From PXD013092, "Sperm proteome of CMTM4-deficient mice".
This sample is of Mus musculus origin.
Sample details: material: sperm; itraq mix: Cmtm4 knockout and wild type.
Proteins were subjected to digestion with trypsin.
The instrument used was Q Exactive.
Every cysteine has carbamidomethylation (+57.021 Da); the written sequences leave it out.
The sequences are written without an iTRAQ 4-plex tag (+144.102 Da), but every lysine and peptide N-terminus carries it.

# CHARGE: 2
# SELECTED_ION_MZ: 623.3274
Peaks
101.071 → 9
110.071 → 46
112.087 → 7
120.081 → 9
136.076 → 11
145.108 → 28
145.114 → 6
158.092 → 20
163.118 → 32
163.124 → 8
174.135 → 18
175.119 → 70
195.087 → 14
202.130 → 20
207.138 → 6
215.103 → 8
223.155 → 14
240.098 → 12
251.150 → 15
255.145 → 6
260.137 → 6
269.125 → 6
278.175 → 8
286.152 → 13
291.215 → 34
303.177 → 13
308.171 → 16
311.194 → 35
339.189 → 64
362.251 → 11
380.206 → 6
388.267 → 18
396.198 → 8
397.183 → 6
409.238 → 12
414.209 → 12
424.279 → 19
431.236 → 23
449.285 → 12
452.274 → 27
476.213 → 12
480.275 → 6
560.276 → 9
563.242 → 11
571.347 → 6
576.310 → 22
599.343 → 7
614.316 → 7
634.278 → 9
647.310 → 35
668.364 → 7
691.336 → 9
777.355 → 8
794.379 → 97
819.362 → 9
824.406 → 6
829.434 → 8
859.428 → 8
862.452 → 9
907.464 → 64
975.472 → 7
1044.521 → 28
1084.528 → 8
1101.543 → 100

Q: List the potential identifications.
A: GHLFSEQQR
How sure: very high, 99%
Other possibilities: -

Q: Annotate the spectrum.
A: 794.379 (y6) | 175.119 (y1) | 907.464 (y7) | 339.189 (b2) | 110.071 (Imm-H) | 311.194 (a2) | 647.310 (y5) | 1044.521 (y8) | 145.108 (tag ion) | 452.274 (b3) | 431.236 (y3) | 202.130 (b1) | 158.092 (y1-NH3) | 424.279 (a3) | 174.135 (a1) | 251.150 (HL internal) | 223.155 (HL-CO internal) | 303.177 (y2) | 286.152 (y2-NH3) | 414.209 (y3-NH3) | 101.071 (Imm-Q) | 120.081 (Imm-F) | 560.276 (y4) | 777.355 (y6-NH3) | 614.316 (p-H2O^2) | 599.343 (b4) | 668.364 (b5-H2O) | 112.087 (Imm-R-NH3) | 571.347 (a4)

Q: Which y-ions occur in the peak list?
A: y1, y2, y3, y4, y5, y6, y7 and y8.

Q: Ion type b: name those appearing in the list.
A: b1, b2, b3 and b4.

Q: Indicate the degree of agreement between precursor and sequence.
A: m/z calculated: 623.3265. Resulting error: +1.5 ppm.